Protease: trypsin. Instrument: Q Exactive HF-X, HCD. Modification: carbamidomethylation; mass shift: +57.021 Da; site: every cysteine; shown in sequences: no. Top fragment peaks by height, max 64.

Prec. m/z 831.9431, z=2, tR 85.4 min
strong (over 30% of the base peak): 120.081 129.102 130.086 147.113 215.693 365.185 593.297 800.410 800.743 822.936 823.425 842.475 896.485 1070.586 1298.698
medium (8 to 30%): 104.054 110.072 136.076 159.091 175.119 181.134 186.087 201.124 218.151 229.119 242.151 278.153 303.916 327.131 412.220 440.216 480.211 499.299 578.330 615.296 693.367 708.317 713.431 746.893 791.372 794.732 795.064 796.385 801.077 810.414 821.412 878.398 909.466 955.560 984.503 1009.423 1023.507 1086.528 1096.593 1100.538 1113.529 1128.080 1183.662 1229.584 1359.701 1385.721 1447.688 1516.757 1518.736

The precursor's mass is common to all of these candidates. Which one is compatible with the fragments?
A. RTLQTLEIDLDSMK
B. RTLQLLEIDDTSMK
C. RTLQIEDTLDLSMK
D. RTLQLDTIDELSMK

Candidate A, RTLQTLEIDLDSMK.

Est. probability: 0.99
Matched peaks: y1 = 147.113, y2 = 278.153, y3 = 365.185, y4 = 480.211, y5 = 593.297, y6 = 708.317, y7 = 821.412, b4 = 499.299, b6 = 713.431, b7 = 842.475, b8 = 955.560, b9 = 1070.586, b10 = 1183.662, b11 = 1298.698, b12 = 1385.721, b12^2 = 693.367, b13 = 1516.757, y1-H2O = 129.102, y1-NH3 = 130.086, p-H2O^2 = 822.936, p-NH3^2 = 823.425, int(ID-CO) = 201.124, int(ID) = 229.119, int(LQ) = 242.151, imm M = 104.054